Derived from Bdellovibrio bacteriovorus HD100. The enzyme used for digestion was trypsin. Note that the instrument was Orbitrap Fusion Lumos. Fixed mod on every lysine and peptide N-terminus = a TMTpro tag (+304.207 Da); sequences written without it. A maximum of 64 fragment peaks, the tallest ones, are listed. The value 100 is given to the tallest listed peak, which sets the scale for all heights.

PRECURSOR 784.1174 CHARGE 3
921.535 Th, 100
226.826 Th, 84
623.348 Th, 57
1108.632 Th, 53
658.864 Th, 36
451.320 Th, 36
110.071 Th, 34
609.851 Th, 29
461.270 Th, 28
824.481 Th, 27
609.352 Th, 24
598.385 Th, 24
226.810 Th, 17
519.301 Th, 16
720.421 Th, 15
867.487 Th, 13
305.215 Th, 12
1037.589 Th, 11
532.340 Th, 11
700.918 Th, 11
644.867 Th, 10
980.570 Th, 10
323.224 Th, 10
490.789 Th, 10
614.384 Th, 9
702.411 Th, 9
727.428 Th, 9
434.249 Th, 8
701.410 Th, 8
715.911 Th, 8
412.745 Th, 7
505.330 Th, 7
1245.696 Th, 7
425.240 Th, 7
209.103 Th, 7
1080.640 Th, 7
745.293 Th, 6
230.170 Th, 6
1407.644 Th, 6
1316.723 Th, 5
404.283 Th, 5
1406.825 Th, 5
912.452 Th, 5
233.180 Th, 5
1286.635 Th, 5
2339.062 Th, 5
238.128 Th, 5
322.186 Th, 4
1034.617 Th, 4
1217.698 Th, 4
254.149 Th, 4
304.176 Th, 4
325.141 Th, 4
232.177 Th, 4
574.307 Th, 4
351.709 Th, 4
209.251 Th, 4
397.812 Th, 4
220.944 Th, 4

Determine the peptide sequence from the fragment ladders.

The precursor ion (m/z 784.1174, charge 3+) has a neutral mass of 2349.330 Da.

y ions read from the C-terminal end; the starting point is water plus a proton (19.018):
y1 451.320: +432.302 = K(+304.21)
y2 598.385: +147.065 = F
y3 727.428: +129.043 = E
y4 824.481: +97.053 = P
y5 921.535: +97.054 = P
y6 1034.617: +113.082 = L/I
Gap from the last y ion to MH+: 1315.72 = an unread stretch

Beginning at a proton (1.007), read the b ions from the N-terminus:
b2 505.330: +504.323 = a gap that could be L/I + S, or T + V, after taking off the terminal +304.21
b4 720.421: +215.091 = a gap that could be N + T, or Q + S
b5 867.487: +147.066 = F
b6 980.570: +113.083 = L/I
b7 1037.589: +57.019 = G
b8 1108.632: +71.043 = A
b9 1245.696: +137.064 = H
b10 1316.723: +71.027 = A

Reading, N- to C-terminus: <gap 504.323><gap 215.091>FLGAHALPPEFK (unresolved stretches are given as masses). I and L are not distinguished.

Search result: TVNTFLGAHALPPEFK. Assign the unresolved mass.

504.323: [TMTpro]-TV, 504.323 by calculation
215.091: NT, 215.091 by calculation
Its calculated mass is 2349.334 Da, and the precursor gives 2349.330.

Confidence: 0.98
Labelled peaks: 451.320 is y1; 598.385 is y2; 727.428 is y3; 824.481 is y4; 412.745 is y4^2+; 921.535 is y5; 461.270 is y5^2+; 1034.617 is y6; 505.330 is b2; 720.421 is b4; 867.487 is b5; 980.570 is b6; 1037.589 is b7; 1108.632 is b8; 1245.696 is b9; 623.348 is b9^2+; 1316.723 is b10; 658.864 is b10^2+; 702.411 is b4-H2O; 1080.640 is a8; 1217.698 is a9; 209.103 is internal AH; 322.186 is internal HAL; 110.071 is imm. H; 305.215 is intact tag